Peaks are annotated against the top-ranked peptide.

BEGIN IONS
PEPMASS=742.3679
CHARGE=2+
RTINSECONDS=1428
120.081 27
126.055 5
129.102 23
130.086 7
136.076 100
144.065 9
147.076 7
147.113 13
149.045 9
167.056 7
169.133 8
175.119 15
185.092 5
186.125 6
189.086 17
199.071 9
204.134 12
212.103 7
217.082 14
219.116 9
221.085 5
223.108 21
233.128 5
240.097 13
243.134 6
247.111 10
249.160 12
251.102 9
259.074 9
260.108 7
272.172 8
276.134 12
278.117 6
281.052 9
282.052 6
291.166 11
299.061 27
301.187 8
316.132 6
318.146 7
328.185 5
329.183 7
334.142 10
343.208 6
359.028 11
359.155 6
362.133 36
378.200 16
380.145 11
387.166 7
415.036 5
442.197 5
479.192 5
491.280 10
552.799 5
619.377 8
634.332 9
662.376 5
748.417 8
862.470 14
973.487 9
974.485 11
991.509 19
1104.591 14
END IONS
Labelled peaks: 147.113 = y1 +K; 204.134 = y2 +G; 291.166 = y3 +S; 378.200 = y4 +S; 491.280 = y5 +L; 619.377 = y6 +K; 748.417 = y7 +E; 862.470 = y8 +N; 991.509 = y9 +E; 1104.591 = y10 +L; 552.799 = y10^2; 634.332 = y11^2 +Y; 217.082 = b2 +DT; 380.145 = b3 +Y; 129.102 = y1-H2O; 130.086 = y1-NH3; 186.125 = y2-H2O; 301.187 = y6-H2O^2; 973.487 = y9-H2O; 974.485 = y9-NH3; 199.071 = b2-H2O; 362.133 = b3-H2O; 189.086 = a2; 243.134 = int(LE); 136.076 = imm Y
Leading candidate: DTYLENEKLSSGK
ID confidence: 0.99
Modifications: none; Molecular formula: C63H102N16O25; Calculated mass: 1482.7202 Da; Explained intensity: 53%; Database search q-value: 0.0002; Protein: Dolichyl-diphosphooligosaccharide--protein glycosyltransferase subunit 1 (Rpn1, Q91YQ5); Residues: 581-593; Taxon: Mus musculus; Measured neutral mass: 1482.721 Da

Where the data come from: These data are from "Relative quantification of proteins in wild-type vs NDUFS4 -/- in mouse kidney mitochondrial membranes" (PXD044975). Sample: Mus musculus. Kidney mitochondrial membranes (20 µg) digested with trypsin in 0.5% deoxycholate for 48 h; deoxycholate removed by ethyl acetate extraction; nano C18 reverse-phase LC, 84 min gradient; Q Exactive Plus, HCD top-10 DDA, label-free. The sample: material: kidney mitochondrial membranes; genotype: wild type; health: healthy; time: age 4-5 weeks. The protein sample was treated with trypsin for digestion. MS2 fragmentation method: HCD.